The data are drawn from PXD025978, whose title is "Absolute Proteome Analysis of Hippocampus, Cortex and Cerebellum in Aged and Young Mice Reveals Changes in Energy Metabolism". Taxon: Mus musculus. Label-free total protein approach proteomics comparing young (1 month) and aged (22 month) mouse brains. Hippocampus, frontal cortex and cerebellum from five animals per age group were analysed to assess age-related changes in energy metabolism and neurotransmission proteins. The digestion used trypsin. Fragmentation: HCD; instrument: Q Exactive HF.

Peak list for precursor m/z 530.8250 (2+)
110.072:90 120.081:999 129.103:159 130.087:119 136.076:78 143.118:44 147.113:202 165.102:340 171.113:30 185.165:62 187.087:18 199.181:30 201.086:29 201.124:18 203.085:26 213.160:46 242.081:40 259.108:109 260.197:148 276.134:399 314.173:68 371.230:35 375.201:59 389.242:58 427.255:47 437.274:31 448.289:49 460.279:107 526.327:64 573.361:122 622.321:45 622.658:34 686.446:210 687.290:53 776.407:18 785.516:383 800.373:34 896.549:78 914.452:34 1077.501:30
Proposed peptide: FQVLLAELK 99%
Chemical formula: C51H85N11O13; Calculated mass: 1059.6328 Da; Intensity explained: 77%; Cleavages seen: 7 of 8; Protein match: COMM domain-containing protein 4 (Commd4, Q9CQ02); Protein positions: 181-189; Observed mass: 1059.635 Da
What each peak is: immonium F 120.081 | b(2) 276.134 | y(7) 785.516 | y(6) 686.446 | y(1) 147.113 | y(1)-18 129.103 | y(2) 260.197 | y(5) 573.361 | y(1)-17 130.087 | b(2)-17 259.108 | y(4) 460.279 | y(8)-17 896.549 | LAE internal 314.173 | VL-28 internal 185.165 | b(3) 375.201 | y(3) 389.242 | y(8)-18^2+ 448.289 | LLAE internal 427.255 | VL internal 213.160 | y(3)-18 371.230 | AE internal 201.086